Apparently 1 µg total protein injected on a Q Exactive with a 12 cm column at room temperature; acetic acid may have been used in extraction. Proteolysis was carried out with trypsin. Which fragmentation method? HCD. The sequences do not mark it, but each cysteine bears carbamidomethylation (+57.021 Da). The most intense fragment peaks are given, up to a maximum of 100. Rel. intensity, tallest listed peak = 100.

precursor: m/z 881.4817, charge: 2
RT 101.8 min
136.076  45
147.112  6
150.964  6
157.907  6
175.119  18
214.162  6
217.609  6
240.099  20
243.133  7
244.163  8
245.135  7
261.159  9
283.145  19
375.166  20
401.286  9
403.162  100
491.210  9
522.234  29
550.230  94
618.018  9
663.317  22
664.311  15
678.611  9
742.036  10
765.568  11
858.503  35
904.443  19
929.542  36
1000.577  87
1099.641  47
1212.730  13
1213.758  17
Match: (-17.03)-QQYFLVAATLQDIIR (confident)
Modified residues: cyclisation to pyroglutamate on the N-terminus
Formula: C82H128N20O23
Theoretical neutral mass: 1760.9461 Da
Share of listed intensity explained: 78%
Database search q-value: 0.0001
Observed mass: 1760.949 Da
Order taken from the database: Q1-Q2, T9-D12
Explained peaks: 136.08 [immonium Y], 175.12 [y1], 240.10 [b2], 261.16 [internal FL], 375.17 [a3], 401.29 [y3], 403.16 [b3], 522.23 [a4], 550.23 [b4], 663.32 [b5], 858.50 [y7], 929.54 [y8], 1000.58 [y9], 1099.64 [y10], 1212.73 [y11]